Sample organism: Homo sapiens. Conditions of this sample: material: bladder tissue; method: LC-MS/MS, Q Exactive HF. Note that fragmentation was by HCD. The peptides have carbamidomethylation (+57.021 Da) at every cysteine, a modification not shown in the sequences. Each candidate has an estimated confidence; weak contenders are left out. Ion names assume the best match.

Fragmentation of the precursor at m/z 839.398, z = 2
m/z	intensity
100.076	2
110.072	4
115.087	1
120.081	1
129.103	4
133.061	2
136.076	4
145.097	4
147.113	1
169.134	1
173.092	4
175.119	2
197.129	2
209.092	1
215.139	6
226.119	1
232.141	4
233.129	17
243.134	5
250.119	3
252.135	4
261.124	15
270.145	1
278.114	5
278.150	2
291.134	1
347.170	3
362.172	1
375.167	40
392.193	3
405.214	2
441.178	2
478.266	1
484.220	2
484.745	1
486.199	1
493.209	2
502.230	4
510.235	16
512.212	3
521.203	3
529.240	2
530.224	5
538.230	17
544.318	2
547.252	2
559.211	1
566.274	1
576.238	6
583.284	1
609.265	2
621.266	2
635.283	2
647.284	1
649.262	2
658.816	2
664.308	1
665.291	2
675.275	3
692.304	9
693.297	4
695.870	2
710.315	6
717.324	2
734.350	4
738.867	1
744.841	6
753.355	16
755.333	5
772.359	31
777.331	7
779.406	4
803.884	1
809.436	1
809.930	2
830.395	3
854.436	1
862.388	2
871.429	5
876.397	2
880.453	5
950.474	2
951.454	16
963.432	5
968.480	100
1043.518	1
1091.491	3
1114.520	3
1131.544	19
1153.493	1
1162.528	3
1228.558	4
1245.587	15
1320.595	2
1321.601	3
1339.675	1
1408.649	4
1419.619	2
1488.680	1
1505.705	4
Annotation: y1 = 133.061; y5 = 576.238; y7 = 772.359; y8 = 871.429; y9 = 968.480; y9^2 = 484.745; y10 = 1131.544; y10^2 = 566.274; y11 = 1245.587; y12 = 1408.649; y13 = 1505.705; y13^2 = 753.355; y14^2 = 803.884; b2 = 173.092; b3 = 270.145; b5 = 547.252; b6 = 710.315; y5-17 = 559.211; y7-17 = 755.333; y9-18 = 950.474; y9-17 = 951.454; y10-17 = 1114.520; y11-17 = 1228.558; y13-17 = 1488.680; y13-17^2 = 744.841; b3-18 = 252.135; b5-18 = 529.240; b5-17 = 530.224; b6-18 = 692.304; a2 = 145.097; parent-18^2 = 830.395; internal-PV-28 = 169.134; internal-PV = 197.129; internal-PY-28 = 233.129; internal-YN-28 = 250.119; internal-PY = 261.124; internal-YN = 278.114; internal-TPY = 362.172; internal-PYN = 375.167; internal-YNY = 441.178; internal-PYNY = 538.230; internal-PVRDD = 583.284; internal-PYNYP = 635.283; internal-PYNYPV = 734.350; immonium Y = 136.076
Top hit: ATPYNYPVPVRDDGN
Estimated confidence: 99%
Mods: none; Share of listed intensity explained: 73%; Backbone bonds with an ion: 10 of 14; From protein: NADH dehydrogenase [ubiquinone] 1 alpha subcomplex subunit 3 (NDUFA3, O95167); Position in protein: 48-62; Stretches of unproven order: P9-V10, R11-G14